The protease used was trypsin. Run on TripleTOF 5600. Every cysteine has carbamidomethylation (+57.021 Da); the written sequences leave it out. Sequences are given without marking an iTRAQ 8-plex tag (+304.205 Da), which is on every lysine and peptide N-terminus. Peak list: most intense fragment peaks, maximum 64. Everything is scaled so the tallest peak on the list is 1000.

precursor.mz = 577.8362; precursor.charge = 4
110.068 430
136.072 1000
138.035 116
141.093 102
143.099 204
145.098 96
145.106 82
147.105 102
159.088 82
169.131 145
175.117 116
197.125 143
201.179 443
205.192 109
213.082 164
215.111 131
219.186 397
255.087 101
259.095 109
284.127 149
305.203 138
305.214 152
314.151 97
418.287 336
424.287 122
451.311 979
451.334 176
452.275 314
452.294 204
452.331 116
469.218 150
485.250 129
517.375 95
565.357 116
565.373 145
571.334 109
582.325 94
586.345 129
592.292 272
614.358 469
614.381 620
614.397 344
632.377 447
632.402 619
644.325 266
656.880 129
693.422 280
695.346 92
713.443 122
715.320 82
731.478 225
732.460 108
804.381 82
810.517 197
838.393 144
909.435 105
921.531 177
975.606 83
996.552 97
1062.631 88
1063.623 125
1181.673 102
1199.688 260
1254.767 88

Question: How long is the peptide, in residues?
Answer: Peptide length = 15 residues.

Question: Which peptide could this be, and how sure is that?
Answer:
1) IVDVPFSHIPDAVYK, secure

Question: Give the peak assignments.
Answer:
imm(H): 110.068
int(PDA): 284.127
cleaved tag: 305.214
y1+: 451.311
int(PFSH): 469.218
int(FSHI): 485.250
b2+: 517.375
y2+: 614.381
b3+: 632.402
b9++: 656.880
y3+: 713.443
b5-H2O+: 810.517
y6+: 996.552
b7+: 1062.631
b8-H2O+: 1181.673
b8+: 1199.688

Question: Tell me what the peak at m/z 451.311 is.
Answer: m/z 451.311, ion y1+, the last residue (K), charge 1+.